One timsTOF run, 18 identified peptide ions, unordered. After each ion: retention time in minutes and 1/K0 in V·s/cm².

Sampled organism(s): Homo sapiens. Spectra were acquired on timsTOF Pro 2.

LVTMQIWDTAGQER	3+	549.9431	73.7	0.857
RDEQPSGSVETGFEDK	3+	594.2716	38.5	0.893
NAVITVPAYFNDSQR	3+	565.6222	72.4	0.890
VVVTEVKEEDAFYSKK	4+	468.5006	48.6	0.789
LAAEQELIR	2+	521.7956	51.2	0.877
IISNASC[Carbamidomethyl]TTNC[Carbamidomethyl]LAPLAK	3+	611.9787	59.4	0.913
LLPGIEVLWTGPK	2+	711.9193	93.4	0.985
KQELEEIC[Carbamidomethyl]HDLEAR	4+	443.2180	55.0	0.786
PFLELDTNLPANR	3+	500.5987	75.6	0.858
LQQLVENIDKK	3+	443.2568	43.0	0.791
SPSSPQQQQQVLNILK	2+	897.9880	66.0	1.138
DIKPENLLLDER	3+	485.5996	67.2	0.784
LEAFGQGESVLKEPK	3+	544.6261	57.3	0.890
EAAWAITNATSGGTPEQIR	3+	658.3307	65.7	0.953
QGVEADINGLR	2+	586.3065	52.4	0.951
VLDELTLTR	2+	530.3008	64.3	0.874
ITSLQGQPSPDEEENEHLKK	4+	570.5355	39.3	0.883
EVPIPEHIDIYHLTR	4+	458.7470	72.7	0.840